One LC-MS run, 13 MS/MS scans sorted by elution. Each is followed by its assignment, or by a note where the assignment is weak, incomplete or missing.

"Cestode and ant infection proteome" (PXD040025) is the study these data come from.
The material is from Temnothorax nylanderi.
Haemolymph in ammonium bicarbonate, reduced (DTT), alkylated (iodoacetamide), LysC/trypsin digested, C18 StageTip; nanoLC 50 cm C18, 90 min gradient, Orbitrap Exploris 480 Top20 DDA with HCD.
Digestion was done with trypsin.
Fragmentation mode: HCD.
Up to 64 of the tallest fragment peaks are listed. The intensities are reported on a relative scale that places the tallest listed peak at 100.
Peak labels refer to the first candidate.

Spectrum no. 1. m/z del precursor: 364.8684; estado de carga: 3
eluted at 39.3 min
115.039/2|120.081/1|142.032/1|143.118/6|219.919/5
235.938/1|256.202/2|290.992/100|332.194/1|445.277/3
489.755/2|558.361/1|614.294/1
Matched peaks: 489.755 -> y(7)^2+, 120.081 -> immonium F
Best match: IFREELER with an M+1 precursor [uncertain, 60%]

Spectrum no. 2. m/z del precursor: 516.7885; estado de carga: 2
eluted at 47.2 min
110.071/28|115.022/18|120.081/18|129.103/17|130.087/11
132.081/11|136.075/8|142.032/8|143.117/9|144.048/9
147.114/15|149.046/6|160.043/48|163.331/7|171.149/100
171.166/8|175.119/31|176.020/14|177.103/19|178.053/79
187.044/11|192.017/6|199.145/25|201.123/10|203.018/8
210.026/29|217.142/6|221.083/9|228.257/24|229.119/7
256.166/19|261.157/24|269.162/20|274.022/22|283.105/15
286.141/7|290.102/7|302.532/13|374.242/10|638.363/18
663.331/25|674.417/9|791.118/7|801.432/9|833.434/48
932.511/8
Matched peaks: 147.114 -> y(1) +K, 261.157 -> y(2) +N, 374.242 -> y(3) +I, 663.331 -> y(6) +SSD, 833.434 -> y(8) +GL, 932.511 -> y(9) +V, 199.145 -> b(2) +VV, 256.166 -> b(3) +G, 129.103 -> y(1)-H2O, 130.087 -> y(1)-NH3, 171.149 -> a(2)
Best match: VVGLSSDINK with an M+1 precursor [probable, 90%]
Modifications: none; Calculated mass: 1030.5659 Da; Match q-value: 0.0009

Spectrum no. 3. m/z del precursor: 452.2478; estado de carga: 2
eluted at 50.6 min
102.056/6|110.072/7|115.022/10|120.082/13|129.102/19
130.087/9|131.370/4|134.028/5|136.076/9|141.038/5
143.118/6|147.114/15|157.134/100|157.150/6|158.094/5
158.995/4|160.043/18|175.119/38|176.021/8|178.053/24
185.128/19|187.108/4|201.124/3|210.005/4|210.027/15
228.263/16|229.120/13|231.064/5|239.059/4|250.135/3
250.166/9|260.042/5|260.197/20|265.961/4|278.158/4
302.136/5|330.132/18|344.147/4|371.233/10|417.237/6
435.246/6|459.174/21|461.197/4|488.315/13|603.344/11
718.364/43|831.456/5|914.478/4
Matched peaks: 147.114 -> y(1) +K, 260.197 -> y(2) +I, 488.315 -> y(4) +VE, 603.344 -> y(5) +D, 718.364 -> y(6) +D, 831.456 -> y(7) +L, 185.128 -> b(2) +AL, 129.102 -> y(1)-H2O, 130.087 -> y(1)-NH3, 371.233 -> y(3)-H2O, 157.134 -> a(2), 201.124 -> int(LD-CO), 229.120 -> int(LD), 231.064 -> int(DD), 330.132 -> int(DDV), 344.147 -> int(LDD), 459.174 -> int(DDVE), 102.056 -> immonium E
Best match: ALDDVEIK with an M+1 precursor [secure, 99%]
Modifications: none; Calculated mass: 901.4757 Da; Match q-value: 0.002

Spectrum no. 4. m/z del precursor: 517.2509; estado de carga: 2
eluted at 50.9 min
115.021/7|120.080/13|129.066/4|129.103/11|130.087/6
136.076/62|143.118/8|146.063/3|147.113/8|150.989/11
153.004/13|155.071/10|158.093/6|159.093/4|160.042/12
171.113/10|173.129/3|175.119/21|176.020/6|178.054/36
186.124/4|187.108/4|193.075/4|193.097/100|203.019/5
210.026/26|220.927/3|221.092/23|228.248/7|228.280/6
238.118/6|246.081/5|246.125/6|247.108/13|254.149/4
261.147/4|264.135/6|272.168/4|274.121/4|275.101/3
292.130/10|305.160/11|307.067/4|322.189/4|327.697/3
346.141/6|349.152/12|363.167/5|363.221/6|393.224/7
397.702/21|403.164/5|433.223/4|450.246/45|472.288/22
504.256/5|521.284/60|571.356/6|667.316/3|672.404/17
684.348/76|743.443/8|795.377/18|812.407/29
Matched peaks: 175.119 -> y(1) +R, 322.189 -> y(2) +F, 393.224 -> y(3) +A, 450.246 -> y(4) +G, 521.284 -> y(5) +A, 261.147 -> y(5)^2+, 684.348 -> y(6) +Y, 812.407 -> y(7) +Q, 221.092 -> b(2) +GY, 349.152 -> b(3) +Q, 158.093 -> y(1)-NH3, 305.160 -> y(2)-NH3, 433.223 -> y(4)-NH3, 504.256 -> y(5)-NH3, 667.316 -> y(6)-NH3, 795.377 -> y(7)-NH3, 193.097 -> a(2), 129.066 -> int(AG), 264.135 -> int(YQ-CO), 292.130 -> int(YQ), 363.167 -> int(QYA), 120.080 -> immonium F, 136.076 -> immonium Y
Best match: GYQYAGAFR with an M+1 precursor [secure, 99%]
Modifications: none; Calculated mass: 1031.4825 Da; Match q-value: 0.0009

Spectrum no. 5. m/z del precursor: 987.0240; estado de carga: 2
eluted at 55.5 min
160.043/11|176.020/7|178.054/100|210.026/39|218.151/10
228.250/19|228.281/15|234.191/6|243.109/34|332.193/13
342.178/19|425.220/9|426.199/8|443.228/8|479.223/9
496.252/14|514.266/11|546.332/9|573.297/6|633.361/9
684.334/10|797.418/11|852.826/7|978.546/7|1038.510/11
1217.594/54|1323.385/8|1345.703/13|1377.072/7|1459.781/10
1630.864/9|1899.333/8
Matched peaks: 218.151 -> y(2) +AK, 332.193 -> y(3) +N, 546.332 -> y(5) +TI, 633.361 -> y(6) +S, 1217.594 -> y(12), 1345.703 -> y(13) +K, 1630.864 -> y(16) +TAL, 243.109 -> b(2) +NQ, 342.178 -> b(3) +V, 443.228 -> b(4) +T, 514.266 -> b(5) +A, 425.220 -> b(4)-H2O, 426.199 -> b(4)-NH3, 496.252 -> b(5)-H2O
Best match: NQVTALKPDGSVESTINAK with an M+1 precursor [secure, 99%]
Modifications: none; Calculated mass: 1971.0273 Da; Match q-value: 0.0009

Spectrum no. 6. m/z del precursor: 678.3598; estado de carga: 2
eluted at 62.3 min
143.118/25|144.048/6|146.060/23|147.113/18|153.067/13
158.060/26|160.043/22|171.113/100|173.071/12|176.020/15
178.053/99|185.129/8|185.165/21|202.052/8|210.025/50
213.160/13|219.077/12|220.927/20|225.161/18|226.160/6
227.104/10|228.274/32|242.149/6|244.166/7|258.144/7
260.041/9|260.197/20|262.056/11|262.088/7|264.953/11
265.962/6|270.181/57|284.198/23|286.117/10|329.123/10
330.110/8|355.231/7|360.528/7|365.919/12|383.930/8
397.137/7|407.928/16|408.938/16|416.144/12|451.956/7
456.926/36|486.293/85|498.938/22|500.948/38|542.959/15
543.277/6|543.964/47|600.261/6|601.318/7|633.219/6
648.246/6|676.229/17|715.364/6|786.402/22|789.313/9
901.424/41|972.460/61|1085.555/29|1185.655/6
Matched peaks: 147.113 -> y(1) +K, 260.197 -> y(2) +I, 486.293 -> y(4) +PE, 601.318 -> y(5) +D, 715.364 -> y(6) +N, 786.402 -> y(7) +A, 901.424 -> y(8) +D, 972.460 -> y(9) +A, 1085.555 -> y(10) +L, 543.277 -> y(10)^2+, 171.113 -> b(2) +VA, 270.181 -> b(3) +V, 143.118 -> a(2), 284.198 -> int(AVL), 416.144 -> int(DAND)
Best match: VAVLADANDPEIK with an M+1 precursor [probable, 90%]
Modifications: none; Calculated mass: 1353.7140 Da; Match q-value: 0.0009

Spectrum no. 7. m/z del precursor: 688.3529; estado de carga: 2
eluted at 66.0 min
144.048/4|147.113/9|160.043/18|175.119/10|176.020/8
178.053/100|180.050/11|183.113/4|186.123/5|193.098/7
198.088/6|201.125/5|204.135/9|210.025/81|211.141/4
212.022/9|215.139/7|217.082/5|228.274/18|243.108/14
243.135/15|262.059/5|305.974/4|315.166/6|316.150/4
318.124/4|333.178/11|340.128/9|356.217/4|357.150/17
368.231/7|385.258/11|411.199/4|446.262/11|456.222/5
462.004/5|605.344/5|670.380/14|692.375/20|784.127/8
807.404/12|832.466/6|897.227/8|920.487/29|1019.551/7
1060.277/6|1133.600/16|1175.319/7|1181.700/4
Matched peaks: 175.119 -> y(1) +R, 385.258 -> y(3) +PI, 605.344 -> y(5) +GY, 692.375 -> y(6) +S, 807.404 -> y(7) +D, 920.487 -> y(8) +L, 1019.551 -> y(9) +V, 1133.600 -> y(10) +N, 243.108 -> b(2) +(cam)-GQ, 357.150 -> b(3) +N, 456.222 -> b(4) +V, 368.231 -> y(3)-NH3, 340.128 -> b(3)-NH3, 316.150 -> int(LDS)
Best match: (cam)-GQNVLDSGYPIR [favoured, 70%]

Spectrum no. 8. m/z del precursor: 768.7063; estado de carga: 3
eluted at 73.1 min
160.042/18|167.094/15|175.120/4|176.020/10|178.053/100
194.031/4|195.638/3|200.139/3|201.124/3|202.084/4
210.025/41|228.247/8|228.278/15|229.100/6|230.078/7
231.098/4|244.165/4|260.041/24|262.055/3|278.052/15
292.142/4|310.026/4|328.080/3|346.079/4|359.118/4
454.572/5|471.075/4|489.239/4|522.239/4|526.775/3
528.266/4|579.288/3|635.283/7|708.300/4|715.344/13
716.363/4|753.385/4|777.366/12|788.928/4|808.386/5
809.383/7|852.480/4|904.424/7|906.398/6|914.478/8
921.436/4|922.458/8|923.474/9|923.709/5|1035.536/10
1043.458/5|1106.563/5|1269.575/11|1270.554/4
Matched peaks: 777.366 -> y(7), 906.398 -> y(8) +E, 1043.458 -> y(9) +H, 522.239 -> y(9)^2+, 1269.575 -> y(11) +PE, 635.283 -> y(11)^2+, 292.142 -> b(2) +(cam)-HP, 809.383 -> b(7), 922.458 -> b(8) +L, 1035.536 -> b(9) +L, 167.094 -> a(1)
Best match: (cam)-HPTTIDSLLPEHEPTDTTDK [outside chance, 20%] or H(cam)PTTIDSLLPEHEPTDTTDK [outside chance, 15%]

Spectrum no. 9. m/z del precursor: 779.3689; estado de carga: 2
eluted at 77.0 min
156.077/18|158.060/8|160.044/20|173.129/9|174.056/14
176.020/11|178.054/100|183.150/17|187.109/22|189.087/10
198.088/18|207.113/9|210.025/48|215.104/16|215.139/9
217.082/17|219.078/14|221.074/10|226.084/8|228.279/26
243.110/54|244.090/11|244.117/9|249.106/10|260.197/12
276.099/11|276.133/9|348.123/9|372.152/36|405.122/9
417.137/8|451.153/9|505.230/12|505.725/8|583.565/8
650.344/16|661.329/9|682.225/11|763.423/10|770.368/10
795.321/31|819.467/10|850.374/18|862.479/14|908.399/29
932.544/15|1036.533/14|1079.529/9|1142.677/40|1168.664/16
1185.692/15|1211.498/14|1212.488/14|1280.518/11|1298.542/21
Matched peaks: 260.197 -> y(2) +IK, 650.344 -> y(6), 763.423 -> y(7) +I, 1036.533 -> y(9) +C(cam)I, 682.225 -> b(6), 795.321 -> b(7) +I, 908.399 -> b(8) +I, 1211.498 -> b(11) +TSD, 1298.542 -> b(12) +S, 1280.518 -> b(12)-H2O, 770.368 -> p-H2O^2+
Best match: M(ox)FS(-h2o)SAC(cam)IITSDSIK [outside chance, 10%] or M(ox)FSS(-h2o)AC(cam)IITSDSIK [outside chance, 10%]

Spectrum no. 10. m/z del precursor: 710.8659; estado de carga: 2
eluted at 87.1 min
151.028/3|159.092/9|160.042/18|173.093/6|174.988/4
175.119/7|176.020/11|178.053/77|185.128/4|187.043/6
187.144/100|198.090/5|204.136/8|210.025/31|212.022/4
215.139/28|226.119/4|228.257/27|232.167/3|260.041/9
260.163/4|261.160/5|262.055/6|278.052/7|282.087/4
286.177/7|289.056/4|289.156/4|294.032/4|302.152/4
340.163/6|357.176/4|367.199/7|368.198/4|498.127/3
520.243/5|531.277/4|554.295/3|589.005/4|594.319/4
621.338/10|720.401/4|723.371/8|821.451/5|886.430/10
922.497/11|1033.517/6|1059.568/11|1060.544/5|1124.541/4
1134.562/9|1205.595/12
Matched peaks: 204.136 -> y(2) +GK, 367.199 -> y(3) +Y, 594.319 -> y(5) +NL, 723.371 -> y(6) +E, 886.430 -> y(7) +Y, 1033.517 -> y(8) +F, 1134.562 -> y(9) +T, 1205.595 -> y(10) +A, 215.139 -> b(2) +TI, 286.177 -> b(3) +A, 187.144 -> a(2), 357.176 -> int(ENL), 520.243 -> int(YENL)
Best match: TIATFYENLYGK with an M+1 precursor [secure, 99%]
Modifications: none; Calculated mass: 1418.7082 Da; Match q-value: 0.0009

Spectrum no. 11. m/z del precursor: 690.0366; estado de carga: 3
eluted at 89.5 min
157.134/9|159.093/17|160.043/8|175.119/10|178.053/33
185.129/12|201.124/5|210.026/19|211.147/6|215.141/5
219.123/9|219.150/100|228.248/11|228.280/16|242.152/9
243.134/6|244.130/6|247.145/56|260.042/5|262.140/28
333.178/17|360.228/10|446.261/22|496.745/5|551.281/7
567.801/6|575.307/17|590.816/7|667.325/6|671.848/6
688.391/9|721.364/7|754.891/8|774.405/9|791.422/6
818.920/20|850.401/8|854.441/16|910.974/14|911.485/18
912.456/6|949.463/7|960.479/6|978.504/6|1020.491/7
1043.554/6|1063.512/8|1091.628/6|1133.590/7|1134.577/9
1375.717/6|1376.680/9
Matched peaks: 262.140 -> y(2) +DK, 333.178 -> y(3) +A, 446.261 -> y(4) +L, 575.307 -> y(5) +E, 688.391 -> y(6) +I, 590.816 -> y(10)^2+, 754.891 -> y(14)^2+, 818.920 -> y(16)^2+ +GA, 854.441 -> y(17)^2+ +A, 910.974 -> y(18)^2+ +L, 247.145 -> b(2) +FV, 360.228 -> b(3) +L, 244.130 -> y(2)-H2O, 219.150 -> a(2), 157.134 -> int(LA-CO), 185.129 -> int(LA), 215.141 -> int(IE-CO), 242.152 -> int(QL), 243.134 -> int(IE)
Best match: FVLAGAGGVDHNQLIELADK with an M+1 precursor [secure, 99%]
Modifications: none; Calculated mass: 2066.0797 Da; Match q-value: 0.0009

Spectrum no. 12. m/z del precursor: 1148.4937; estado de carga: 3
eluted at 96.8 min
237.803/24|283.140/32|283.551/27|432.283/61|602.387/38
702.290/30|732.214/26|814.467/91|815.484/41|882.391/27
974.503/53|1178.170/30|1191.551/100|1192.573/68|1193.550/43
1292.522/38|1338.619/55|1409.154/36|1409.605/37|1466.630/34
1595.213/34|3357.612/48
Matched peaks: 432.283 -> y(4), 602.387 -> y(6) +GI, 814.467 -> y(8) +PD, 974.503 -> y(9) +C(cam), 1191.551 -> y(11) +GC(cam), 1338.619 -> y(12) +F, 283.140 -> int(PAN)
Best match: FTPANGPNFEGC(cam)PC(cam)YTYQFGC(cam)C(cam)PDGITIAK with an M+1 precursor [uncertain, 45%] or FTPAN(deam)GPNFEGC(cam)PC(cam)YTYQFGC(cam)C(cam)PDGITIAK [outside chance, 10%]

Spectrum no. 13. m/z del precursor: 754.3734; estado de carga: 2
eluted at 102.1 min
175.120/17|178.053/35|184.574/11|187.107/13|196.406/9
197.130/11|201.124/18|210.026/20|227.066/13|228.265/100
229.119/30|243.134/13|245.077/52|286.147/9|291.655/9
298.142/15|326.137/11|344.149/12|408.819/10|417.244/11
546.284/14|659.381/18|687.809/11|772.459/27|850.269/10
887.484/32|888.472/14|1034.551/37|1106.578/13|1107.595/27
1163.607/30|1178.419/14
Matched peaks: 175.120 -> y(1) +R, 417.244 -> y(3) +LE, 546.284 -> y(4) +E, 659.381 -> y(5) +I, 772.459 -> y(6) +L, 887.484 -> y(7) +D, 1034.551 -> y(8) +F, 1163.607 -> y(9) +E, 245.077 -> b(2) +ED, 344.149 -> b(3) +V, 286.147 -> y(2)-H2O, 227.066 -> b(2)-H2O, 326.137 -> b(3)-H2O, 201.124 -> int(VE-CO), 229.119 -> int(VE), 243.134 -> int(IE)
Best match: EDVEFDLIELER with an M+1 precursor [secure, 99%]
Modifications: none; Calculated mass: 1505.7250 Da; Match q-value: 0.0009